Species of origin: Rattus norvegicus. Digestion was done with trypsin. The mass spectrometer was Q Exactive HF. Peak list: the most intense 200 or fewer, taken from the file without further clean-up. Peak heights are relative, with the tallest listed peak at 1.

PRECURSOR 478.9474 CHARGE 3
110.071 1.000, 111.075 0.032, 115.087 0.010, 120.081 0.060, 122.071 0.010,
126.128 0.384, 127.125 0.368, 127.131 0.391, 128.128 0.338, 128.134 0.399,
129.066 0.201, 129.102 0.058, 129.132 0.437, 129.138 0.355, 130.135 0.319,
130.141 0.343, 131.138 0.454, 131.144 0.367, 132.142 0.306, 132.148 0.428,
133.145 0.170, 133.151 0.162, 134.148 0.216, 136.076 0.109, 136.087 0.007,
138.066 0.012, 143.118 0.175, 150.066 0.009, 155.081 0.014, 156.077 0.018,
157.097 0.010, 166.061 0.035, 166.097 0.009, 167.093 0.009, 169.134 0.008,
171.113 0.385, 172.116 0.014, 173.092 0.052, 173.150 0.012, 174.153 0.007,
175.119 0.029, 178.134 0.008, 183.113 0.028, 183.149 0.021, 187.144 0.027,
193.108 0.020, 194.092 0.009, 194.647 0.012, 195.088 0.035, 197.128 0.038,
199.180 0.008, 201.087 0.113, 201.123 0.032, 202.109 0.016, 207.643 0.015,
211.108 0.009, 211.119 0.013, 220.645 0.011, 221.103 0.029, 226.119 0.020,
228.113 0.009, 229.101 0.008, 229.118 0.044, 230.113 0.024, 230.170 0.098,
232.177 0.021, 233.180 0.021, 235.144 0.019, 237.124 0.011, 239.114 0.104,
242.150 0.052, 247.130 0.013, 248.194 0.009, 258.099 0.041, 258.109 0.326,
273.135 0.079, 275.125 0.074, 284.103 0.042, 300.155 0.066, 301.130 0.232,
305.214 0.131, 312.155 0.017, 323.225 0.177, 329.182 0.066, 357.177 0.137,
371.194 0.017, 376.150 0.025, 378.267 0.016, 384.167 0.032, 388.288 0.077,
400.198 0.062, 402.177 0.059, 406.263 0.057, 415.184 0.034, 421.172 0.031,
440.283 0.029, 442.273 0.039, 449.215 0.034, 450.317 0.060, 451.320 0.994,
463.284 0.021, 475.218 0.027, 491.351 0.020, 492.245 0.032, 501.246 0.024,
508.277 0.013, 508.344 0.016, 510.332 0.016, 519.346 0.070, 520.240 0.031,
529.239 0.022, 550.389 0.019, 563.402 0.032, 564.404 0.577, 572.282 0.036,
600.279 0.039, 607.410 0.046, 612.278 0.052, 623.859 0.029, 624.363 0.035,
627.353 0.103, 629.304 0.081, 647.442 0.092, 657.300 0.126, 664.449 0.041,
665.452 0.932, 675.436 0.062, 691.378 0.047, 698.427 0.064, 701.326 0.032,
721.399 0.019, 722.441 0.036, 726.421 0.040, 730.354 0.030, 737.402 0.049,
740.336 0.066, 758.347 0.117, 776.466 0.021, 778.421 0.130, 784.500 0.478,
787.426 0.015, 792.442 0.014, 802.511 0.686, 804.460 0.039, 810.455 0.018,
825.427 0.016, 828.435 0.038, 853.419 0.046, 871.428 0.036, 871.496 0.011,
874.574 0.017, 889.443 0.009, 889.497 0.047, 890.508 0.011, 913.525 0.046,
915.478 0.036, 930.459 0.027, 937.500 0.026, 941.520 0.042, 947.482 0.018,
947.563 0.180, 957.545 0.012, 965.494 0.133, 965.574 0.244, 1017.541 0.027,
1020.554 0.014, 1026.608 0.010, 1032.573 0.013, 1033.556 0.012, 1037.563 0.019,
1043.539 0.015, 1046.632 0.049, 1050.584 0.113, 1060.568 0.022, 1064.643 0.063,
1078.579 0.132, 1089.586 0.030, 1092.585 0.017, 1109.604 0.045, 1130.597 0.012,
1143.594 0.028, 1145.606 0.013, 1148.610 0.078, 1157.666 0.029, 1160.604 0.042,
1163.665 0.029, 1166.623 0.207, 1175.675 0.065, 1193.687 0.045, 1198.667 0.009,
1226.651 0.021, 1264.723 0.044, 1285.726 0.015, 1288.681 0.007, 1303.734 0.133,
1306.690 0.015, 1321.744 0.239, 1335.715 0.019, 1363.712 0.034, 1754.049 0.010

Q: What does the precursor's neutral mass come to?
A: 1433.820 Da, obtained as 3 × (m/z − 1.00728).

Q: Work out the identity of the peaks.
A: 451.320 (y1), 564.404 (y2), 665.452 (y3), 802.511 (y4), 965.574 (y5), 1064.643 (y6), 1193.687 (y7), 1264.723 (y8), 1321.744 (y9), 171.113 (b2), 242.150 (b3), 371.194 (b4), 871.428 (b8), 647.442 (y3-H2O), 784.500 (y4-H2O), 947.563 (y5-H2O), 1046.632 (y6-H2O), 1175.675 (y7-H2O), 623.859 (y8-H2O^2), 1303.734 (y9-H2O), 853.419 (b8-H2O), 143.118 (a2), 129.066 (int. GA), 173.092 (int. AE-CO), 201.087 (int. AE), 201.123 (int. EV-CO), 211.108 (int. EV-H2O), 211.119 (int. HT-CO), 221.103 (int. HT-H2O), 229.118 (int. EV), 239.114 (int. HT), 258.109 (int. GAE), 273.135 (int. YH-CO), 300.155 (int. AEV), 301.130 (int. YH), 357.177 (int. GAEV), 384.167 (int. YHT-H2O), 400.198 (int. VYH), 402.177 (int. YHT), 501.246 (int. VYHT), 529.239 (int. EVYH), 110.071 (imm. H), 136.076 (imm. Y), 305.214 (intact tag), 126.128 (reporter ion), 127.125 (reporter ion), 127.131 (reporter ion), 128.128 (reporter ion), 128.134 (reporter ion), 129.132 (reporter ion), 129.138 (reporter ion), 130.135 (reporter ion), 130.141 (reporter ion), 131.138 (reporter ion), 131.144 (reporter ion), 132.142 (reporter ion), 132.148 (reporter ion), 133.145 (reporter ion), 133.151 (reporter ion), 134.148 (reporter ion), 111.075 (imm. H isotope), 172.116 (b2 isotope), 624.363 (y8-H2O^2 isotope)

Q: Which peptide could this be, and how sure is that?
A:
- LGAEVYHTLK(+304.21) | 99%

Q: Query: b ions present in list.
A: b2, b3, b4 and b8.

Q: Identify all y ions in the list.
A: y1, y2, y3, y4, y5, y6, y7, y8 and y9.

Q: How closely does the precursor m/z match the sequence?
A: Calculated m/z: 478.9474; error: 0.0 ppm.

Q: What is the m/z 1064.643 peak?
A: The annotation at m/z 1064.643 is y6, which stands for the last 6 residues (VYHTLK), charge 1+.